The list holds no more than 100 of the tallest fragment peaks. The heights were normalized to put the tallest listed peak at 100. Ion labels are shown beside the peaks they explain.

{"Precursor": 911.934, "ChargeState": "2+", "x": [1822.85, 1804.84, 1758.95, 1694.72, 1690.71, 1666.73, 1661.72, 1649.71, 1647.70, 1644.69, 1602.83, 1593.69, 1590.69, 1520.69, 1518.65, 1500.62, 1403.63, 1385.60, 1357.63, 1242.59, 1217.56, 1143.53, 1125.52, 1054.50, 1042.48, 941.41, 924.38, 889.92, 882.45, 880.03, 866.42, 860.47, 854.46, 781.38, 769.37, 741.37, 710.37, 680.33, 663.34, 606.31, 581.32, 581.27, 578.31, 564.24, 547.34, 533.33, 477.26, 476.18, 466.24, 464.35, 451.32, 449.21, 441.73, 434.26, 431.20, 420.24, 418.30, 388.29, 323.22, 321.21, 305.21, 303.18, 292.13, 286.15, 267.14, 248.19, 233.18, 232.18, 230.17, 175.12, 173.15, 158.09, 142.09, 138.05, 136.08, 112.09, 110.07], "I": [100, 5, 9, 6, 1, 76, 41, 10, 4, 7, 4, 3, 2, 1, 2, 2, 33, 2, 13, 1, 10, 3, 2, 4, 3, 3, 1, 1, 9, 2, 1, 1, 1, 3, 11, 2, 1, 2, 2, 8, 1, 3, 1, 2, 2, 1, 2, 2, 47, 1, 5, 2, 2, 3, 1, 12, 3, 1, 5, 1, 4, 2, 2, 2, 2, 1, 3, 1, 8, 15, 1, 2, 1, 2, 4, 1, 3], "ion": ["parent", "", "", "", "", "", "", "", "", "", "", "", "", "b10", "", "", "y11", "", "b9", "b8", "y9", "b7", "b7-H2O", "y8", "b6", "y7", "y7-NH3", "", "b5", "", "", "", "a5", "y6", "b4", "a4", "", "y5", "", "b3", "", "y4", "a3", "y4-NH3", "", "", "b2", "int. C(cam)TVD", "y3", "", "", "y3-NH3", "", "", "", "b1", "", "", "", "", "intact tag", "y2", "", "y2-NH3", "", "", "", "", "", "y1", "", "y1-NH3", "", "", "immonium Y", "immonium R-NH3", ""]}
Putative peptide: (tmtpro)-N(deam)GEYLC(cam)TVDYQR, probability 99%
Mods: a TMTpro tag on the N-terminus, deamidation on N1 and carbamidomethylation on C6
Molecular formula: C72[13C]7H120N18[15N]2O27S
Calculated monoisotopic mass: 1821.8528 Da
Source protein: Actin-binding LIM protein 1 isoform X1 (ABLIM1, A0A9F5IES7)
Protein's organism: Python bivittatus
Neutral mass: 1821.853 Da
Residues the ladder does not order: none

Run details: Sample source (organism): Python bivittatus. Sample conditions: material: heart ventricle tissue; mixed: pooled feeding timepoints (TMT multiplex). Digestion of the proteins employed trypsin. MS/MS acquired on Q Exactive HF-X. Fragment m/z values are singly charged equivalents where a charge could be assigned, and as recorded otherwise.